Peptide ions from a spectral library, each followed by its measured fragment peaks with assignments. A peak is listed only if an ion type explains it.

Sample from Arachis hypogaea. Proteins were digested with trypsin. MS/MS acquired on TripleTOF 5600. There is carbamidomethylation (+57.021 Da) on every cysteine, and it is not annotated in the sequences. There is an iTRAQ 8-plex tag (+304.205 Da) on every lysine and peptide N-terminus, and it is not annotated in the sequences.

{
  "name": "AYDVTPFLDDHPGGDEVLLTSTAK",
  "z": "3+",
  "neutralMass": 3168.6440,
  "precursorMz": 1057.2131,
  "peaks": {"110.071": [549, "imm. H"], "136.077": [238, "imm. Y"], "305.209": [361, "cleaved tag"], "327.130": [314, "internal PGGD"], "348.249": [167, "a(1)"], "376.245": [999, "b(1)"], "451.323": [381, "y(1)"], "456.178": [282, "internal PGGDE"], "511.310": [170, "a(2)"], "522.364": [189, "y(2)"], "539.311": [244, "b(2)"], "588.266": [206, "internal PFLDD"], "654.327": [686, "b(3)"], "710.404": [187, "y(11)-H2O^2+"], "725.319": [159, "internal PFLDDH"], "753.397": [445, "b(4)"], "811.497": [239, "y(5)"], "836.448": [289, "b(5)-H2O"], "854.443": [652, "b(5)"], "924.556": [348, "y(6)"], "952.943": [141, "b(15)^2+"], "1008.484": [152, "b(16)-H2O^2+"], "1037.649": [254, "y(7)"], "1098.573": [205, "b(7)"], "1211.660": [169, "b(8)"], "1326.691": [204, "b(9)"], "1441.749": [153, "b(10)"]}
}
Estimated confidence: confident

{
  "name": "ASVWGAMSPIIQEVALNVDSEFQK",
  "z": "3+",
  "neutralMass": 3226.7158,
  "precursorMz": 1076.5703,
  "peaks": {"183.149": [347, "internal PI-CO"], "211.145": [248, "internal PI"], "242.151": [189, "internal IQ"], "258.107": [233, "internal QE"], "371.192": [233, "internal IQE"], "376.246": [354, "b(1)"], "445.275": [177, "b(2)-H2O"], "451.307": [354, "y(1)"], "463.263": [258, "y(5)-NH3^2+"], "463.282": [290, "b(2)"], "562.346": [999, "b(3)"], "579.381": [269, "y(2)"], "581.329": [198, "internal PIIQE"], "726.440": [287, "y(3)"], "748.431": [271, "b(4)"], "805.448": [366, "b(5)"], "848.493": [155, "a(6)"], "855.467": [144, "y(4)"], "876.484": [174, "b(6)"], "942.504": [211, "y(5)"], "979.542": [261, "a(7)"], "1007.530": [632, "b(7)"], "1057.559": [678, "y(6)"], "1066.561": [154, "a(8)"], "1094.557": [175, "b(8)"], "1156.606": [155, "y(7)"], "1270.682": [342, "y(8)"], "1304.689": [210, "b(10)"], "1366.744": [156, "y(9)-NH3"], "1417.761": [189, "y(23)-H2O^2+"], "1417.766": [232, "b(11)"], "1418.781": [232, "b(11) 13C"], "1437.760": [143, "y(10)-NH3"], "1454.761": [172, "y(10)"], "1674.888": [456, "b(13)"]}
}
Estimated confidence: confident